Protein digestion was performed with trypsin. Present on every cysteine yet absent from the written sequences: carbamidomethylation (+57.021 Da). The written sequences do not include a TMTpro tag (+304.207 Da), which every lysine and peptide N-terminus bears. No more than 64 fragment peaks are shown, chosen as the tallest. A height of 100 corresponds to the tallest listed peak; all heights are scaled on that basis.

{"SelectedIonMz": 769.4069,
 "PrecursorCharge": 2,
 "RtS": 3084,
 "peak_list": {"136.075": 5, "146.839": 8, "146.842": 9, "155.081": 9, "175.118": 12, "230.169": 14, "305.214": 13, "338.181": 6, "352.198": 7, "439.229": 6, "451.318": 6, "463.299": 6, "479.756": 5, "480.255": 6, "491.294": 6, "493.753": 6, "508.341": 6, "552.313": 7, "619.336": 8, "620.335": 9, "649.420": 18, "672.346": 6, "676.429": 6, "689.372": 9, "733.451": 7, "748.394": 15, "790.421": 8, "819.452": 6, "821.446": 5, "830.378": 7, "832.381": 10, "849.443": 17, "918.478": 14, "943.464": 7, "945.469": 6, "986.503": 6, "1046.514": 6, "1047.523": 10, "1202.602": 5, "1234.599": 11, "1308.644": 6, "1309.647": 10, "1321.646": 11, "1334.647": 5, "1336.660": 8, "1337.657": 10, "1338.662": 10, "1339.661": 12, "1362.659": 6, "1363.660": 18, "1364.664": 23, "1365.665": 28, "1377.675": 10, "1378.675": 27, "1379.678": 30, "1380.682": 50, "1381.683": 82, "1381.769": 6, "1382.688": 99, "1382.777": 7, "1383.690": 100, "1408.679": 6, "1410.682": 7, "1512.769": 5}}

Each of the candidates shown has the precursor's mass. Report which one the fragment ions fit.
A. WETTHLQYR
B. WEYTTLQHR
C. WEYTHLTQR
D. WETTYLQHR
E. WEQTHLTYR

(E)
The b and y ion matches total 7 for A, 5 for B, 5 for C, 5 for D and 14 for E.

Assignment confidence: secure, 99%
Fragment matches: imm Y at 136.075, y1+ at 175.118, cleaved tag at 305.214, y2+ at 338.181, y3+ at 439.229, a1+ at 463.299, b1+ at 491.294, b5++ at 493.753, y4+ at 552.313, b2+ at 620.335, y5-NH3+ at 672.346, y5+ at 689.372, b3+ at 748.394, y6+ at 790.421, a4+ at 821.446, b4+ at 849.443, y7+ at 918.478, b5+ at 986.503, y8+ at 1047.523